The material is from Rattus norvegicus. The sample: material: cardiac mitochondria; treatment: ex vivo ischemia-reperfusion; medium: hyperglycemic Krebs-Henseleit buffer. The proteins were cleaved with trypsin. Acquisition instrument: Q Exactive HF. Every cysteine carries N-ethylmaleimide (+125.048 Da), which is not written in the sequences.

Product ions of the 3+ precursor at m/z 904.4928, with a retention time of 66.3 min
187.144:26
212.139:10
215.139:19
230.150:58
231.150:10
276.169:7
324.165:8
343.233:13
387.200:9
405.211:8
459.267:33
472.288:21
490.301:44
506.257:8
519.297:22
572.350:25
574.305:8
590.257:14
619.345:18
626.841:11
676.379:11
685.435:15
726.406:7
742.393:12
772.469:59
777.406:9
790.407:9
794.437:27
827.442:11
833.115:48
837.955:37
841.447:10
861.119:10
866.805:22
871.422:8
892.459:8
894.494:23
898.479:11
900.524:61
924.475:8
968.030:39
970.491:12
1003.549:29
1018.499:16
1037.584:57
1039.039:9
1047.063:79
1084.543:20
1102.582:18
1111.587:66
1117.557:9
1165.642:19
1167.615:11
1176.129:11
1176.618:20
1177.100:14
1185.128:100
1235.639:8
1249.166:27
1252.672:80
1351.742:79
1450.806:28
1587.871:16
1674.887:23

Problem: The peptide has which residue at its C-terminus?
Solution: That is arginine (R).

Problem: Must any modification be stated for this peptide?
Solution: None.

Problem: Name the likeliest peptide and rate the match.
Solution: ITKFESAFLSHVVSQHQSLLGNIR
Estimated confidence: near certain
Other candidates: none close

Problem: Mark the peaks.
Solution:
- a2, 187.144
- int(TK-H2O), 212.139
- b2, 215.139
- int(TK), 230.150
- int(TK) 13C, 231.150
- int(KF), 276.169
- int(SHV), 324.165
- b3, 343.233
- int(KFE-H2O), 387.200
- int(KFE), 405.211
- y4, 459.267
- b4-H2O, 472.288
- b4, 490.301
- int(TKFE), 506.257
- y5, 572.350
- b5, 619.345
- y11++, 626.841
- y12++, 676.379
- y6, 685.435
- y7, 772.469
- b7, 777.406
- y14++, 794.437
- y22+++, 833.115
- y16++, 894.494
- parent-H2O+++, 898.479
- y8, 900.524
- b8, 924.475
- y17++, 968.030
- y18++, 1003.549
- y19++, 1047.063
- y20-H2O++, 1102.582
- y20++, 1111.587
- y10, 1165.642
- y21-NH3++, 1176.618
- y21++, 1185.128
- y11-NH3, 1235.639
- y22++, 1249.166
- y11, 1252.672
- y12, 1351.742
- y13, 1450.806
- y14, 1587.871
- b15, 1674.887